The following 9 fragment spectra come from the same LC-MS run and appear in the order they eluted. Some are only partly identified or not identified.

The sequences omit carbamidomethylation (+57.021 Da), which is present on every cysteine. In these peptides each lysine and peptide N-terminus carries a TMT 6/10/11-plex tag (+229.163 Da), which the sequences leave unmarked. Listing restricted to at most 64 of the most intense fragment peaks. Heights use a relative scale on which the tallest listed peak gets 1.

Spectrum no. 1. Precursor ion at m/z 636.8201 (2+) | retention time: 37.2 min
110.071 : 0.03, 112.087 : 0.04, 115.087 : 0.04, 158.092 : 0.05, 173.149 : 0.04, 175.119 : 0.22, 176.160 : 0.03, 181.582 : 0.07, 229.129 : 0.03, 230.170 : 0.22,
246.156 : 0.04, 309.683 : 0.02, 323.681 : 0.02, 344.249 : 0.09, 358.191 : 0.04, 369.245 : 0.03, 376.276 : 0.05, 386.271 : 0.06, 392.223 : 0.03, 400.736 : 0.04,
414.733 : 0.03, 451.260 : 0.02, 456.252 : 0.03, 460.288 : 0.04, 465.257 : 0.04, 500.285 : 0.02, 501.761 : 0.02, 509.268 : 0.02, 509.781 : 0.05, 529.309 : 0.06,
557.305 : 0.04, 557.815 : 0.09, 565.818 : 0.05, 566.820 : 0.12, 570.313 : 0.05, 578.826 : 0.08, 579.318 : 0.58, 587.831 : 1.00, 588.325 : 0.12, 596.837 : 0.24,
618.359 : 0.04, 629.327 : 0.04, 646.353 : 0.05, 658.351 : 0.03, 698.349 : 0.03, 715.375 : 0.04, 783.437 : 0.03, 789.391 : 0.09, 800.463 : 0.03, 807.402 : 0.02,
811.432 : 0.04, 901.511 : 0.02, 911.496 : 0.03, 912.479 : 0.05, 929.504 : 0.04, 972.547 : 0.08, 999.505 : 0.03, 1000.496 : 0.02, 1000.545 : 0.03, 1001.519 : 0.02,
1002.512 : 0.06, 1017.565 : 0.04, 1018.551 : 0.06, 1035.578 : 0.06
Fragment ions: y1 (175.119), y2 (246.156), y4 (460.288), b1 (386.271), b3 (646.353), y1-NH3 (158.092), y2-NH3 (229.129), y5-H3PO4 (529.309), y6-H3PO4 (658.351), y7-H3PO4 (789.391), b2-NH3 (500.285), b3-NH3 (629.327), b4-H3PO4 (715.375), b4-H3PO4++ (358.191), b5-H3PO4++ (414.733), b6-H3PO4 (929.504), b6-H3PO4++ (465.257), b7-H3PO4 (1000.545), a3 (618.359), p-H3PO4++ (587.831), immonium R-NH3 (112.087), whole tag (230.170)
Peptide: RMES(ph)LTAR
Assignment confidence: 99%

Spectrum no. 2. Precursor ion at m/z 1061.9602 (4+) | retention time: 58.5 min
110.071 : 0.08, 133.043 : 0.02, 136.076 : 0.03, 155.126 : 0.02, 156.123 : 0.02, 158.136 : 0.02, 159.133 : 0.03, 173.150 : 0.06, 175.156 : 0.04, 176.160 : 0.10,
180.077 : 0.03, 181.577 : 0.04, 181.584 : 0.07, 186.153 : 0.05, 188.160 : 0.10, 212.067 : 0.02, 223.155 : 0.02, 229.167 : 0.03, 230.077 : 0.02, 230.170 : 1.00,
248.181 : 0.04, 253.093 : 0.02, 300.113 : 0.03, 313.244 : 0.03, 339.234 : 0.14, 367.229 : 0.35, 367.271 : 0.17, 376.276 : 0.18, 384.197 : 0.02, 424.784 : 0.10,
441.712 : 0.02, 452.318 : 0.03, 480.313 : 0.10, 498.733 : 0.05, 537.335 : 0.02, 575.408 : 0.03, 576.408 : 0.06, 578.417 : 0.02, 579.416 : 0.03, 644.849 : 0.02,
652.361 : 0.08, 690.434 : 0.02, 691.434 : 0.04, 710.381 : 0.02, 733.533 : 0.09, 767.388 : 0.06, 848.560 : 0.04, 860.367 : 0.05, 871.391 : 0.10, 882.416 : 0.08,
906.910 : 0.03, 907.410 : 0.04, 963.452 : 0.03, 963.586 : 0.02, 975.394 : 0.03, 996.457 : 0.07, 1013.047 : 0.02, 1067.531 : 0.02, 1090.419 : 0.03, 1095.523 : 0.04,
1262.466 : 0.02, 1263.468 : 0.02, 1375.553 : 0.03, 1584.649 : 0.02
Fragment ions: y1 (376.276), y2 (733.533), y2++ (367.271), y3 (848.560), y3++ (424.784), y4 (963.586), y8++ (710.381), b1 (367.229), b2 (480.313), b3 (537.335), b4 (652.361), b5 (767.388), b5++ (384.197), b6 (882.416), b6++ (441.712), b7 (996.457), b7++ (498.733), b8 (1095.523), b13++ (871.391), b14++ (906.910), b15++ (963.452), y7-NH3++ (644.849), a1 (339.234), a2 (452.318), a8 (1067.531), int DN (230.077), immonium H (110.071), immonium C(cam) (133.043), immonium Y (136.076), whole tag (230.170), b14++ isotope (907.410)
Peptide: HIGDDDNVCRTNDAICS(ph)NES(ph)YNNNNDDKK
Assignment confidence: 50%
Competing matches: HIGDDDNVCRTNDAICS(ph)NESY(ph)NNNNDDKK - 25%; HIGDDDNVCRTNDAICSNES(ph)Y(ph)NNNNDDKK - 25%
Same sequence; the site is what is uncertain.

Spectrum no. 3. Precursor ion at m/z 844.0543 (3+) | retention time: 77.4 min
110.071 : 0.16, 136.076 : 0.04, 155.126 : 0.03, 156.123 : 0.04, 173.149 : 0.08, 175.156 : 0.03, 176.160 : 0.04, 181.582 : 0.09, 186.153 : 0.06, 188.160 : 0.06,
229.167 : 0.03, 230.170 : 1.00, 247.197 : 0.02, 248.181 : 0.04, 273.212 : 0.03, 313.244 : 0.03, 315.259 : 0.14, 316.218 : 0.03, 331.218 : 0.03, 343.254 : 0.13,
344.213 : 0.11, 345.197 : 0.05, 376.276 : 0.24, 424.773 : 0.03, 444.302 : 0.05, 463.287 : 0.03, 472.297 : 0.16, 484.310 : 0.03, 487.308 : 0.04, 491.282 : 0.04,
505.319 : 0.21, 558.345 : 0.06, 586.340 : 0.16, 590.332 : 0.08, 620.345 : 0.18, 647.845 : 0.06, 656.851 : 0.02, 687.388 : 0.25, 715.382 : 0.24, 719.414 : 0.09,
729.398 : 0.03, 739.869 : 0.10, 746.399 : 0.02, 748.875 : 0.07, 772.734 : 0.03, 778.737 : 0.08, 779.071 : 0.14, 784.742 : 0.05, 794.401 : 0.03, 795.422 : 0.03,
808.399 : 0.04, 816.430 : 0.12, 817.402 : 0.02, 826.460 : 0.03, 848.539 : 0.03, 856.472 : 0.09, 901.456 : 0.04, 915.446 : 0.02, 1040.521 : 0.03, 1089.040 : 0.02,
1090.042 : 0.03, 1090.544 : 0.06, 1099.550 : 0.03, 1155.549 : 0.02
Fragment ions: y1 (376.276), y2 (505.319), y3 (620.345), y4 (719.414), y5 (856.472), b1 (344.213), b2 (491.282), b3 (848.539), b3++ (424.773), y2-H2O (487.308), y7-H3PO4 (1040.521), y8-H3PO4 (1155.549), b6-H3PO4++ (590.332), b7-H3PO4++ (647.845), a1 (316.218), a2 (463.287), immonium H (110.071), whole tag (230.170)
Peptide: NFKFS(ph)DDS(ph)DHVDEK
Assignment confidence: 99%

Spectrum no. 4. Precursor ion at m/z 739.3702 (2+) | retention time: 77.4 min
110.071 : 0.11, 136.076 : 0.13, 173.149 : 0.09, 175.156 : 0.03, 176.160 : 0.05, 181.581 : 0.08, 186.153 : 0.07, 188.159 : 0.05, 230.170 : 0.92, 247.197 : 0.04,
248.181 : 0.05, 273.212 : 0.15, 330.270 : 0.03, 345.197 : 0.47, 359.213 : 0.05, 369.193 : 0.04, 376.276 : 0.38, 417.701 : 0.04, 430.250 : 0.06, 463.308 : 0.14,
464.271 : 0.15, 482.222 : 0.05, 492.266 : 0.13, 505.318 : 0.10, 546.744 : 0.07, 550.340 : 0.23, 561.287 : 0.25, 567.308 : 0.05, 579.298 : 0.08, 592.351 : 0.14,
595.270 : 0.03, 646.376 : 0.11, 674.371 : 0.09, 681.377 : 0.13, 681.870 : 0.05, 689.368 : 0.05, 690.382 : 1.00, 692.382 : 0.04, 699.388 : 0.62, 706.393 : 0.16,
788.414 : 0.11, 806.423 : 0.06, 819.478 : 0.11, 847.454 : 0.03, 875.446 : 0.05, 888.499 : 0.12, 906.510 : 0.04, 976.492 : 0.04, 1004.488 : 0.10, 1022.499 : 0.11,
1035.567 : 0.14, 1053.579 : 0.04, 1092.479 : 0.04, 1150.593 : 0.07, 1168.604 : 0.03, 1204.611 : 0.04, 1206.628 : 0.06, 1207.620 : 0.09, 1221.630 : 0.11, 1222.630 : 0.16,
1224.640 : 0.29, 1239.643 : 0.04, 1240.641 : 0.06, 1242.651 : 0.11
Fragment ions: y1 (376.276), y2 (505.318), y3 (592.351), y4 (706.393), y5 (819.478), b1 (345.197), b2 (492.266), y4-NH3 (689.368), y6-H3PO4 (888.499), y7-H3PO4 (1035.567), b3-H3PO4 (561.287), b4-H3PO4 (674.371), b5-H3PO4 (788.414), b6-H3PO4 (875.446), b7-H3PO4 (1004.488), a2 (464.271), p-H3PO4++ (690.382), whole tag (230.170)
Peptide: DFS(ph)LNSEK
Assignment confidence: 99%

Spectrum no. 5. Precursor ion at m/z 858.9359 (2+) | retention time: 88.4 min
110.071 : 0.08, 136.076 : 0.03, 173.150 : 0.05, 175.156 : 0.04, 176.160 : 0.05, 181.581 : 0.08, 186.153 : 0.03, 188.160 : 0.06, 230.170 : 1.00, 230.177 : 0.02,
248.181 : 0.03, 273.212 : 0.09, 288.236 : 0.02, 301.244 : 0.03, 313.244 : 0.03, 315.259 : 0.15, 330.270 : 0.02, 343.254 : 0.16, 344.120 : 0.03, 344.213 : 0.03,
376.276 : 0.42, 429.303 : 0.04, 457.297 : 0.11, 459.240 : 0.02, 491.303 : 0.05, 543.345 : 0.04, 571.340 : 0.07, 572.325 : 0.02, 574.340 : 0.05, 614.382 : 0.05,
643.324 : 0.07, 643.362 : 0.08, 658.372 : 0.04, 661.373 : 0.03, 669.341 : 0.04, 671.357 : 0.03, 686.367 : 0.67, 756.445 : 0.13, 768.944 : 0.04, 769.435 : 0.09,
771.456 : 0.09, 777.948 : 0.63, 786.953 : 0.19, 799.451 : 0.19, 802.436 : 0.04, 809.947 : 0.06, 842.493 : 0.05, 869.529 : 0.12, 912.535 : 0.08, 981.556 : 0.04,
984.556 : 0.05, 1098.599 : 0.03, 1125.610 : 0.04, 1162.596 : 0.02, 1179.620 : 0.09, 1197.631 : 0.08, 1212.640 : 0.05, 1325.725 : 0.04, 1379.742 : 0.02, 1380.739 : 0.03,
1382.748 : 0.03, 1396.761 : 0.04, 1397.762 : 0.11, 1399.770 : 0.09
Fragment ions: y1 (376.276), y2 (491.303), b1 (343.254), b2 (457.297), b3 (571.340), b4 (686.367), b5 (799.451), b6 (912.535), y3-CH4SO (574.340), y8-H3PO4 (1162.596), b4-NH3 (669.341), b7-H3PO4 (981.556), a1 (315.259), a2 (429.303), a3 (543.345), a4 (658.372), a5 (771.456), p-H3PO4++ (809.947), int NND (344.120), whole tag (230.170)
Peptide: LNNDILS(ph)M(ox)DK
Assignment confidence: 99%

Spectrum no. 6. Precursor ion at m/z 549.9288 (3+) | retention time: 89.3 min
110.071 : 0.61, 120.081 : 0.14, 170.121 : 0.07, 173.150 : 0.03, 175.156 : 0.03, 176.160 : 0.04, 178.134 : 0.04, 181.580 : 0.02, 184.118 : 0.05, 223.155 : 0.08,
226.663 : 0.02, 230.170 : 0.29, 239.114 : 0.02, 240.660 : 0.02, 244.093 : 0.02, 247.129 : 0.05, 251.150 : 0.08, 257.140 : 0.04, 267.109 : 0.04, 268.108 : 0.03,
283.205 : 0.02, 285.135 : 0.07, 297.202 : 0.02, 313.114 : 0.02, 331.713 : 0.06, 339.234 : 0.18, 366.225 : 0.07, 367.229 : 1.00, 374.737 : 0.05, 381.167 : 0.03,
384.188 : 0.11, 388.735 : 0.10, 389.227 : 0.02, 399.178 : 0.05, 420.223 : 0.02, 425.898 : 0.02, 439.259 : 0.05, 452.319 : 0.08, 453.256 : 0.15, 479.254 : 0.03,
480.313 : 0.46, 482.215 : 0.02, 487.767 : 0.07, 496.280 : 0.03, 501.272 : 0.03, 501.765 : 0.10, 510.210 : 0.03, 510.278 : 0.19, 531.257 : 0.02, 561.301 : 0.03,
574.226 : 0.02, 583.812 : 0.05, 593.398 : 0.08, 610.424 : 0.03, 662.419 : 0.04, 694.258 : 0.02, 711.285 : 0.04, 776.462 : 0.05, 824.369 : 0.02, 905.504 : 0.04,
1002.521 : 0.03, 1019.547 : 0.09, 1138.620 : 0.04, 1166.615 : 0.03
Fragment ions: y2 (247.129), y3 (384.188), y4 (531.257), b1 (367.229), b1++ (184.118), b2 (480.313), b2++ (240.660), b3 (593.398), b3++ (297.202), b4-H3PO4 (662.419), b4-H3PO4++ (331.713), b5-H3PO4 (776.462), b5-H3PO4++ (388.735), b6-H3PO4 (905.504), b6-H3PO4++ (453.256), b7-H3PO4 (1019.547), b7-H3PO4++ (510.278), b8-H3PO4 (1166.615), b8-H3PO4++ (583.812), a1 (339.234), a2 (452.319), int HI-CO (223.155), int NE (244.093), int HI (251.150), int FH-CO (257.140), int FH (285.135), int NFH (399.178), immonium H (110.071), immonium F (120.081), whole tag (230.170)
Peptide: HILS(ph)NENFHID
Assignment confidence: 99%

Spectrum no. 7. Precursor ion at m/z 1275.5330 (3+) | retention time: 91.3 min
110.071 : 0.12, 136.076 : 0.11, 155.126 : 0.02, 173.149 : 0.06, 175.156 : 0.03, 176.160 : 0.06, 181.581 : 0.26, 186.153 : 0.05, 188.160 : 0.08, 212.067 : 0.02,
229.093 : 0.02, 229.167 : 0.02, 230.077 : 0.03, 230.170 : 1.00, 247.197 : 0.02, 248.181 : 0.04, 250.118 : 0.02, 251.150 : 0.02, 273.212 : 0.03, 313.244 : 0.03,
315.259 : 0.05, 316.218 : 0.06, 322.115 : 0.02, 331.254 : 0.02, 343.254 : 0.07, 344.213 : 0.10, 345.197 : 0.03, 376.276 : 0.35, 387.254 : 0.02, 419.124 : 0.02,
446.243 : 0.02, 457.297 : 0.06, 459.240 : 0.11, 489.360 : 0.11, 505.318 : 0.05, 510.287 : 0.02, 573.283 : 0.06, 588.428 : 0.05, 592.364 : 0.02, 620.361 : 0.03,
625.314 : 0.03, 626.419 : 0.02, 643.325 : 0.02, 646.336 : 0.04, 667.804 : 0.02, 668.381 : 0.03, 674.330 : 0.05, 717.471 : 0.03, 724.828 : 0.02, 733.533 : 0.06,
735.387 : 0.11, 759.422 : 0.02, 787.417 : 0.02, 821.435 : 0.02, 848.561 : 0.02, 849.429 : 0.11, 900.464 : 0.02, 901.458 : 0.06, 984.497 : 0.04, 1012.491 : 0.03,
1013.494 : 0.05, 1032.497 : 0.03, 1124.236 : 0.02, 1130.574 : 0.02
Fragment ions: y1 (376.276), y2 (489.360), y3 (588.428), y4 (717.471), b1 (343.254), b2 (457.297), b3 (620.361), b4 (735.387), b5 (849.429), b6 (1012.491), a1 (315.259), a3 (592.364), a5 (821.435), a6 (984.497), int CEE (419.124), immonium H (110.071), immonium Y (136.076), whole tag (230.170)
Peptide: INYDNYHSDNNDNYCNDNY(ph)TCEEVLK
Assignment confidence: 25%
Competing matches: INYDNYHSDNNDNYCNDNYT(ph)CEEVLK - 20%; INYDNYHSDNNDNY(ph)CNDNYTCEEVLK - 20%; INYDNYHS(ph)DNNDNYCNDNYTCEEVLK - 20%
Same sequence; the site is what is uncertain.

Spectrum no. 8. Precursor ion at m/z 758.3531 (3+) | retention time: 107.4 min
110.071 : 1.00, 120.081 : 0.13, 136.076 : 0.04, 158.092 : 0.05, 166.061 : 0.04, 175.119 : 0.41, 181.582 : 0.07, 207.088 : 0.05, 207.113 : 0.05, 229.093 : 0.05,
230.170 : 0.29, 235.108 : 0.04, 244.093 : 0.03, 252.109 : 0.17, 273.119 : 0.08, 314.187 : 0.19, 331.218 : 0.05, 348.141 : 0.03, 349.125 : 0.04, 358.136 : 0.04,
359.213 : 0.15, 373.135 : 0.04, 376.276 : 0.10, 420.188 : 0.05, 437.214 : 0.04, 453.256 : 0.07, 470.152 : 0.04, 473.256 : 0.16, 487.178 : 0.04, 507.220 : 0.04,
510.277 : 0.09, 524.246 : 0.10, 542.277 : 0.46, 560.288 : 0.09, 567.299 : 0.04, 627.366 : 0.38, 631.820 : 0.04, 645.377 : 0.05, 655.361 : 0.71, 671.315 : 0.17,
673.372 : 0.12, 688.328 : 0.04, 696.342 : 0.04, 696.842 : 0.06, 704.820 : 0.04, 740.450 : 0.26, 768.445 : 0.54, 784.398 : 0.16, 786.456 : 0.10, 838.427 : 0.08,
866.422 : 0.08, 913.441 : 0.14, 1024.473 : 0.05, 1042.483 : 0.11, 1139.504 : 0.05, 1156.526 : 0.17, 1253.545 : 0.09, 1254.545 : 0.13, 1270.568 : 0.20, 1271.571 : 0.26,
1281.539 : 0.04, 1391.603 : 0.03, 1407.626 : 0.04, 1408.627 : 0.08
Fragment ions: y1 (175.119), y3 (437.214), y4 (524.246), y5 (671.315), y6 (784.398), y7 (913.441), y8 (1042.483), y9 (1156.526), y10 (1270.568), y11 (1407.626), b1 (359.213), b2 (473.256), b5 (866.422), y1-NH3 (158.092), y2-NH3 (273.119), y3-NH3 (420.188), y4-NH3 (507.220), y8-H2O (1024.473), y9-NH3 (1139.504), y10-NH3 (1253.545), b3-H3PO4 (542.277), b4-H3PO4 (655.361), b5-H3PO4 (768.445), b6-H3PO4++ (453.256), b7-H3PO4++ (510.277), b8-H3PO4++ (567.299), b9-H3PO4++ (631.820), b10-H3PO4++ (696.342), a1 (331.218), a5 (838.427), int FS-CO (207.113), int NN (229.093), int FS (235.108), int NE (244.093), int HN (252.109), int NNE (358.136), int NEE (373.135), int NNEE (487.178), immonium H (110.071), immonium F (120.081), whole tag (230.170), b10-H3PO4++ isotope (696.842), y10-NH3 isotope (1254.545), y10 isotope (1271.571)
Peptide: ENS(ph)LIHNNEELFSFDR
Assignment confidence: 99%

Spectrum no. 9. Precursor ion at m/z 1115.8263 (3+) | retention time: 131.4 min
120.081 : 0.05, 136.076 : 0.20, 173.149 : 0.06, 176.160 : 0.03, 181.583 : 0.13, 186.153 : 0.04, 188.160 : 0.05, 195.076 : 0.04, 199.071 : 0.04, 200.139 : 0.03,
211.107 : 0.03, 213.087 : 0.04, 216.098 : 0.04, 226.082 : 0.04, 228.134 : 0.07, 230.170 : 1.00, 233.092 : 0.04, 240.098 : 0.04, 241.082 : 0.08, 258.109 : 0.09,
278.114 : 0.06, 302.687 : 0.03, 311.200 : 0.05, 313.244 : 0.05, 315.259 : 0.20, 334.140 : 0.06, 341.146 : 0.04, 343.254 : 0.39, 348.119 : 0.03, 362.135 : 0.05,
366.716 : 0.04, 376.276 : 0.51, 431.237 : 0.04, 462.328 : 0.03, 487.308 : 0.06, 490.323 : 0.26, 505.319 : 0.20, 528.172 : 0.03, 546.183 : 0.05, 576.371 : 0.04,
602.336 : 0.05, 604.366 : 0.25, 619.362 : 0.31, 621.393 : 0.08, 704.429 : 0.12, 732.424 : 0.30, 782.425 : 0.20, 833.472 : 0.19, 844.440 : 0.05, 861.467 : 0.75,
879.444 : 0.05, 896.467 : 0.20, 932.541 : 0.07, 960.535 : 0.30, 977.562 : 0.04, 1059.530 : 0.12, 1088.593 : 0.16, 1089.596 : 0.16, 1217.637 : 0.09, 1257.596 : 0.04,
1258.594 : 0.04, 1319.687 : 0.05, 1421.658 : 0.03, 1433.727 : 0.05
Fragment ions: y1 (376.276), y2 (505.319), y3 (619.362), y4 (782.425), y5 (896.467), y6 (1059.530), b1 (343.254), b2 (490.323), b3 (604.366), b4 (732.424), b5 (861.467), b6 (960.535), b7 (1088.593), b8 (1217.637), y2-H2O (487.308), y3-NH3 (602.336), y5-NH3 (879.444), y8-H3PO4 (1257.596), b5-NH3 (844.440), a1 (315.259), a2 (462.328), a3 (576.371), a4 (704.429), a5 (833.472), a6 (932.541), int VQ-CO (200.139), int TN (216.098), int VQ (228.134), int QE-H2O (240.098), int QE (258.109), int YN (278.114), immonium F (120.081), immonium Y (136.076), whole tag (230.170), b7 isotope (1089.596), y8-H3PO4 isotope (1258.594)
Peptide: IFNQEVQETNIS(ph)DYS(ph)EYNYNEK
Assignment confidence: 35%
Competing matches: IFNQEVQET(ph)NISDYS(ph)EYNYNEK - 25%; IFNQEVQETNISDY(ph)S(ph)EYNYNEK - 15%; IFNQEVQET(ph)NIS(ph)DYSEYNYNEK - 10%
Same sequence; the site is what is uncertain.

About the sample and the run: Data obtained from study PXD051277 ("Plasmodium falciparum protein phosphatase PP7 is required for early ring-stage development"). Source species: Plasmodium falciparum 3D7. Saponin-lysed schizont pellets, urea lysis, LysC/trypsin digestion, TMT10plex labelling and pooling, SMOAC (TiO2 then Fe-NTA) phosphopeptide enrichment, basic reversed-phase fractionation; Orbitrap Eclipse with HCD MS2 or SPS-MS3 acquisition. The sample: strain: 3D7 DiCre PP7-HA:loxP; material: schizonts (saponin-lysed parasite pellet); medium: RPMI 1640 with Albumax II in human erythrocytes; extract: SMOAC phosphopeptide enrichment, basic reversed-phase fractionation; tmt channels: vehicle (DMSO) vs rapamycin-induced PP7 disruption, 5 each; fraction: fraction 4. The protein sample was treated with trypsin for digestion. Mass spectrometer: Orbitrap Eclipse. Fragmentation method: HCD.